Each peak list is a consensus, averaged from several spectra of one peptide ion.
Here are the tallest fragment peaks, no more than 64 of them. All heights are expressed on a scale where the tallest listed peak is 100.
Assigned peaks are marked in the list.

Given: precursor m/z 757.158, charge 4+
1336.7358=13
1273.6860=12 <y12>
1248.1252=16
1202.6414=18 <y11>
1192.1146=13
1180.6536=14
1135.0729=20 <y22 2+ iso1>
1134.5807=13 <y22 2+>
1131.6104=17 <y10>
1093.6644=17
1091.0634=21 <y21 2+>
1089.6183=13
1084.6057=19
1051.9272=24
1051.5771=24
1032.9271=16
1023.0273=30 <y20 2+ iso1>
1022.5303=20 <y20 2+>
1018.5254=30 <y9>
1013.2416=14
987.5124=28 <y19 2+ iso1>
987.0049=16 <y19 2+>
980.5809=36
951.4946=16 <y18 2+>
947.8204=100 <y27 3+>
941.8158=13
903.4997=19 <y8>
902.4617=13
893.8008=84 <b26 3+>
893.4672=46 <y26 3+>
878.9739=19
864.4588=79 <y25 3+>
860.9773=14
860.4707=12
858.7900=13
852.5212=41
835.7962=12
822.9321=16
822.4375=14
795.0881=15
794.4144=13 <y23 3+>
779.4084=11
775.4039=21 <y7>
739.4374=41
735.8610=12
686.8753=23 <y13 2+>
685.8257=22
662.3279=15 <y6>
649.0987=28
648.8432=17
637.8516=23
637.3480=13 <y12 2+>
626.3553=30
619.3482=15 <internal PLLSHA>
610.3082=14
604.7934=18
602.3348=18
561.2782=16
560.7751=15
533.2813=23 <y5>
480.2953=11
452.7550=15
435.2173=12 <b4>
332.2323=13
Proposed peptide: ALYSPLLSHAAVSDEVVAALDKLEADLSK (confidence 99%)
PTMs: none | Formula: C135H221N33O45 | Explained intensity: 50% | Backbone bonds with an ion: 19 of 28 | Source protein: Protein IN2-1 (IN2-1, P49248) | Location: 137-165

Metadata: Sample origin: Zea mays. Fragmentation by CID.